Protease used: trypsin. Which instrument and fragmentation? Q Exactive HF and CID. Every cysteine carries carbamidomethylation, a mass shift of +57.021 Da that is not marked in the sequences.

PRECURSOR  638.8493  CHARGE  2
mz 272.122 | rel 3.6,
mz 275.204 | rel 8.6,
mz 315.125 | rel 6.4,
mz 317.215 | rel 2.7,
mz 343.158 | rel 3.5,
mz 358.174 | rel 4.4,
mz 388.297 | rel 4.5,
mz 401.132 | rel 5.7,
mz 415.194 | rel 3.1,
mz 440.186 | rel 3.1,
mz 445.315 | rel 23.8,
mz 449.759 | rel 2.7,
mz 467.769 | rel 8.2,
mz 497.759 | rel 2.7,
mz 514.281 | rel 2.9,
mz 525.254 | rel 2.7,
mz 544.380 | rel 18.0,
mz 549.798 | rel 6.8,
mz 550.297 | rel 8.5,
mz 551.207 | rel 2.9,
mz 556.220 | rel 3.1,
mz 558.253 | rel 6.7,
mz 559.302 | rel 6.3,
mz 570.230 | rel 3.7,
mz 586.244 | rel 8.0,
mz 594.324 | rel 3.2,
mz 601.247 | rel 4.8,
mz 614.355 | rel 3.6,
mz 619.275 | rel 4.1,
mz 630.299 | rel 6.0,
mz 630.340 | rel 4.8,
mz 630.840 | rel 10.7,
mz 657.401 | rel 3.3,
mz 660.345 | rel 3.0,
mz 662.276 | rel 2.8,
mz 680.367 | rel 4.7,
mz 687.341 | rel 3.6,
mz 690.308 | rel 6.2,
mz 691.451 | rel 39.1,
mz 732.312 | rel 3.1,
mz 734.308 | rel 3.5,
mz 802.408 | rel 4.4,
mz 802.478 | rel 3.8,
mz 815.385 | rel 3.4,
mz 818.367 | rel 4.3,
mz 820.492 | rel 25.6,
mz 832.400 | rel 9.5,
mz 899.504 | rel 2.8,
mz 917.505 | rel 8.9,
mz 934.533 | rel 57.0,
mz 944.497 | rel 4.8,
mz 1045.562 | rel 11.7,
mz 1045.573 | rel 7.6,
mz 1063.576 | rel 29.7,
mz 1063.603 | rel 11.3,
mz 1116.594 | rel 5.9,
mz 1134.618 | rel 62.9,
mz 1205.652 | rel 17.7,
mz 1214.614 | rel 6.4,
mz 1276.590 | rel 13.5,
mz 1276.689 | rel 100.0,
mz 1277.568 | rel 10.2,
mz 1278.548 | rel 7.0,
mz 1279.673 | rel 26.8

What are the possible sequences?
{"AAAENEFVGLKK": "high, 99%"}

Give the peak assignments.
1276.689 = precursor, 1134.618 = y10, 934.533 = y8, 691.451 = y6, 1063.576 = y9, 820.492 = y7, 445.315 = y4, 544.380 = y5, 1205.652 = y11, 832.400 = b8, 917.505 = y8-NH3, 275.204 = y2, 467.769 = y8(2+), 586.244 = b6, 1045.573 = y9-H2O, 558.253 = a6, 559.302 = y10-NH3(2+), 1116.594 = y10-H2O, 630.340 = precursor-NH3(2+), 388.297 = y3, 802.478 = y7-H2O, 272.122 = int. AAE, 343.158 = b4, 594.324 = y11-H2O(2+), 440.186 = b5-NH3

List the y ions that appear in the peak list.
y2, y3, y4, y5, y6, y7, y8, y9, y10 and y11.

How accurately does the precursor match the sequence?
Since the calculated m/z is 638.8484, the error works out to +1.4 ppm.